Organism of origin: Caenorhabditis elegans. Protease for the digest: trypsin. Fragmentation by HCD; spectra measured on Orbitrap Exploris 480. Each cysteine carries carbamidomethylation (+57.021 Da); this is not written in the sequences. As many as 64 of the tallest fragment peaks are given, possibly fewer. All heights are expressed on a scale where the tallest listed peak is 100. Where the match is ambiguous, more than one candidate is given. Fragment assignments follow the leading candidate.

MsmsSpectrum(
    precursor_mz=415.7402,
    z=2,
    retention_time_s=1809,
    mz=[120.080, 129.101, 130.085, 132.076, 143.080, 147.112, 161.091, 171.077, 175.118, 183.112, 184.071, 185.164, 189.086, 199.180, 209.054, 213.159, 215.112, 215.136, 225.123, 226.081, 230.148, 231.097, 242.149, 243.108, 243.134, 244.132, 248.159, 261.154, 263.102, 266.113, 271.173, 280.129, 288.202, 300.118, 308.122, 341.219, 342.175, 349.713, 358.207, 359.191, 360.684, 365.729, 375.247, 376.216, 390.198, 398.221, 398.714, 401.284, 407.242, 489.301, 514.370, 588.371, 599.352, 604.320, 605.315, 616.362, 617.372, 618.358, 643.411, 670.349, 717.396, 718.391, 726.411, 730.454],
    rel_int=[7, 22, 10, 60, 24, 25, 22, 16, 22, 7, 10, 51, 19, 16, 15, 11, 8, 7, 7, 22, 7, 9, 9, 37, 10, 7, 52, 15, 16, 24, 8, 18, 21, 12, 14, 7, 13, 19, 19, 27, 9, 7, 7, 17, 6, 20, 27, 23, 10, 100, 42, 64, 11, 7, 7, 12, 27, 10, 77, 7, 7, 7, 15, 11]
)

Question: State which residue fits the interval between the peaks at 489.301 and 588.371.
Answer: A gap of 99.070 fits valine (V), residue mass 99.068.

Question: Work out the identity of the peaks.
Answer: 147.112 (y1 +K) | 248.159 (y2 +T) | 376.216 (y3 +Q) | 489.301 (y4 +L) | 588.371 (y5 +V) | 243.108 (b2 +QN) | 342.175 (b3 +V) | 129.101 (y1-18) | 130.085 (y1-17) | 230.148 (y2-18) | 358.207 (y3-18) | 359.191 (y3-17) | 226.081 (b2-17) | 215.112 (a2) | 341.219 (VLQ internal)

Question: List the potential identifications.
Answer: QNVLQTK
Match probability: 95%

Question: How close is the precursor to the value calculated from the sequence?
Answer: The deviation from the calculated m/z of 415.7402 is +0.1 ppm.

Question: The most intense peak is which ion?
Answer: Assignment for m/z 489.301: y4, i.e. the last 4 residues (LQTK), charge 1+.

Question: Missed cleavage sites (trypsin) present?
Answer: None were missed.

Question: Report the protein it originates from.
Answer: Serpentine Receptor, class H (srh-52, O17990), residues 130 to 136.